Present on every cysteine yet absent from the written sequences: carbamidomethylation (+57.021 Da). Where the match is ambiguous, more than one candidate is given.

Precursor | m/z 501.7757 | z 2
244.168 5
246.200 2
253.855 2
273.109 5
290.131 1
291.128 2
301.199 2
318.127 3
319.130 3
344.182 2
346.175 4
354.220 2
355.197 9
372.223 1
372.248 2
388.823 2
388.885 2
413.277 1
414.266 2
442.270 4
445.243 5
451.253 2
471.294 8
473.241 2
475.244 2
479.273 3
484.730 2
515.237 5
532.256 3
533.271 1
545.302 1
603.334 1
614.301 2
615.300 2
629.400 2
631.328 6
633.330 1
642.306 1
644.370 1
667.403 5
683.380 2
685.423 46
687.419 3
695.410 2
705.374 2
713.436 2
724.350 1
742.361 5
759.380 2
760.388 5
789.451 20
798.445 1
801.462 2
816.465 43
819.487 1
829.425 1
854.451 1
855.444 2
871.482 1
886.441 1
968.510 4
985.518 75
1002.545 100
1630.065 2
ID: WMK(hib)VQPK
Probability: 0.90
Modified residues: hydroxyisobutyrylation on K3
Explained intensity: 55%
Bond coverage: 5 of 6
Order not fixed by the main ion series: P6-K7
Peaks accounted for:
m/z 1002.545: precursor
m/z 685.423: y_5
m/z 816.465: y_6
m/z 355.197: y_3-NH3
m/z 471.294: y_4
m/z 631.328: b_4
m/z 244.168: y_2
m/z 742.361: b_5-NH3
m/z 515.237: b_3-NH3
m/z 532.256: b_3
m/z 318.127: b_2
m/z 759.380: b_5
m/z 614.301: b_4-NH3
m/z 372.223: y_3
m/z 290.131: a_2
m/z 603.334: a_4

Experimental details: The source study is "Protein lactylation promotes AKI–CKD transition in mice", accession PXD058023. The sample analysed here came from Mus musculus. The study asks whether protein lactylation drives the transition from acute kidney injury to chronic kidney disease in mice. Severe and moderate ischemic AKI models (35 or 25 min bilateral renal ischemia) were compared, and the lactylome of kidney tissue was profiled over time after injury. Sample details: material: kidney. The proteins were cleaved with trypsin. Note that the instrument was timsTOF Pro. Peaks come from MaxQuant's processed lists, in which most multiply charged fragments are given as 1+.